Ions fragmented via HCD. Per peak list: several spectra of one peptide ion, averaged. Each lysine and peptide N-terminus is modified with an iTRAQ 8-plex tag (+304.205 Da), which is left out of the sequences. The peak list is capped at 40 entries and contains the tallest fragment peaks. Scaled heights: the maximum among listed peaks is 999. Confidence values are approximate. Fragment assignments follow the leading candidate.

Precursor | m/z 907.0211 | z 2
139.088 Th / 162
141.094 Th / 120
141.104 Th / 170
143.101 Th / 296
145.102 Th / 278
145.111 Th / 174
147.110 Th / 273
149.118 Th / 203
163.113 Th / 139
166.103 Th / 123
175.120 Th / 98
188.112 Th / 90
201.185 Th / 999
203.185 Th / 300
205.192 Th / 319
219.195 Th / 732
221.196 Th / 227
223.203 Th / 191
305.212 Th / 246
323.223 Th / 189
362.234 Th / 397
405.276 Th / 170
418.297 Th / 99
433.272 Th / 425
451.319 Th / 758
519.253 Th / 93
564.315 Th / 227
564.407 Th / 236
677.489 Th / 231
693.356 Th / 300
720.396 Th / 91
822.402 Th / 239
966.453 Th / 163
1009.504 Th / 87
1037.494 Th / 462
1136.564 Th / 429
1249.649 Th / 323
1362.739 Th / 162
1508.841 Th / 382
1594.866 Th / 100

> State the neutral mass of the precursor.
(m/z − 1.00728) × 2 = 1812.028 Da.

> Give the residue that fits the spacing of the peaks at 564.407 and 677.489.
Spacing 113.082 -> leucine or isoleucine (L/I), residue mass 113.084.

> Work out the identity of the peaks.
y1 (451.319) | y2 (564.407) | y3 (677.489) | b1 (362.234) | b2 (433.272) | b3 (564.315) | b4 (693.356) | b5 (822.402) | b7 (966.453) | b8 (1037.494) | b9 (1136.564) | b10 (1249.649) | b11 (1362.739) | a2 (405.276) | a8 (1009.504) | cleaved tag (305.212)

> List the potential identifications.
GAMEESGAVLIK
ID confidence: 0.99

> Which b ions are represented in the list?
b1, b2, b3, b4, b5, b7, b8, b9, b10 and b11.

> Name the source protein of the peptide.
Mannitol-1-phosphate 5-dehydrogenase (mtlD, P09424), residues 250 to 261.

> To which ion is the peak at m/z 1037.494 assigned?
It is b8 at m/z 1037.494: the first 8 residues (GAMEESGA), charge 1+.